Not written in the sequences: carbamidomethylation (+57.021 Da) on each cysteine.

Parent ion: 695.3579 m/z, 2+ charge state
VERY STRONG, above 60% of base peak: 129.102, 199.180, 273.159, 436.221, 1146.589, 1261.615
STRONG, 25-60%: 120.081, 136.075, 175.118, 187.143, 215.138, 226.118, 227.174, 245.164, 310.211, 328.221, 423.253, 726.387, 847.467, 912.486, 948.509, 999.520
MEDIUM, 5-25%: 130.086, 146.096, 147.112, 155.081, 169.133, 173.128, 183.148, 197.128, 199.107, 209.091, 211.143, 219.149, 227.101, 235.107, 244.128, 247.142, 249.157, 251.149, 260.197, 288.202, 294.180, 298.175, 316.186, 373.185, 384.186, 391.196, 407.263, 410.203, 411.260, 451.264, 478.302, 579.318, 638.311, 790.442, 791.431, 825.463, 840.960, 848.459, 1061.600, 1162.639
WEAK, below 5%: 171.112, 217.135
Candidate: KDFSSVFQYLR
Probability correct: 0.99
Mods: none
Elemental formula: C65H96N16O18
Precursor error: -5.5 ppm
Backbone bonds with an ion: 10 of 10
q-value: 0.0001
Protein match: 3-hydroxyisobutyrate dehydrogenase, mitochondrial (Hibadh, Q99L13)
Taxon: Mus musculus
Precursor neutral mass: 1388.701 Da
Order not fixed by the main ion series: none
Peak annotations: 175.118: y1, 288.202: y2, 451.264: y3, 579.318: y4, 726.387: y5, 825.463: y6, 912.486: y7, 999.520: y8, 1146.589: y9, 1261.615: y10, 244.128: b2, 391.196: b3, 226.118: b2-H2O, 227.101: b2-NH3, 373.185: b3-H2O, 120.081: Imm-F, 136.075: Imm-Y

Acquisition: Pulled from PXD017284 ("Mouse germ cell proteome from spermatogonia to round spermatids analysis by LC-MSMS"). The specimen is from Mus musculus. Protease: trypsin. Measured on Q Exactive HF (HCD).